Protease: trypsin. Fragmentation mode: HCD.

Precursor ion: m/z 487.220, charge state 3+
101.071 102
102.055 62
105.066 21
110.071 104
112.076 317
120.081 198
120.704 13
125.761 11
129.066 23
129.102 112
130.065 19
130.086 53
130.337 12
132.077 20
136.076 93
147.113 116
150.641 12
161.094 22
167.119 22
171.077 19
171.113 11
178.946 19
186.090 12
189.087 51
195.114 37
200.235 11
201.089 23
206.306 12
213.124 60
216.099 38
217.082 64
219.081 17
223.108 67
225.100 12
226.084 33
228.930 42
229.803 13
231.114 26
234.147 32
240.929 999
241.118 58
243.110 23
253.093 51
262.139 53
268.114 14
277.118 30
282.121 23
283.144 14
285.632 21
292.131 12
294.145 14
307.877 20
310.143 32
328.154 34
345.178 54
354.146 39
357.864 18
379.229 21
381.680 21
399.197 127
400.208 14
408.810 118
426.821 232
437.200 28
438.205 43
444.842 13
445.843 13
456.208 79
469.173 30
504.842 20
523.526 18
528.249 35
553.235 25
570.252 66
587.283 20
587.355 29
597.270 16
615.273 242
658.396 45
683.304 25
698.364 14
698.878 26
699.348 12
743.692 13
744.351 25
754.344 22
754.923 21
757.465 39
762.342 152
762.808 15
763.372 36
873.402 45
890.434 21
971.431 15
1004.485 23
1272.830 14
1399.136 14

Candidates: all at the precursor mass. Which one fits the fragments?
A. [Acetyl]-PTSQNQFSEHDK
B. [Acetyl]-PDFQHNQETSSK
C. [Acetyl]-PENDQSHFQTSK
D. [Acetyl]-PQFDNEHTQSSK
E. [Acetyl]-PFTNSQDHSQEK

A
How many b and y ions does each candidate match? 9 for A, 4 for B, 2 for C, 4 for D and 1 for E.

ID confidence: near certain, 99%
Interpreted peaks:
y1: 147.11
y2: 262.14
y3: 399.20
y5: 615.27
y6: 762.34
b2: 241.12
b3: 328.15
b4: 456.21
b5: 570.25
y1-18: 129.10
y1-17: 130.09
b2-18: 223.11
b3-18: 310.14
a1: 112.08
a2: 213.12
imm. Q: 101.07
imm. E: 102.06
imm. H: 110.07
imm. F: 120.08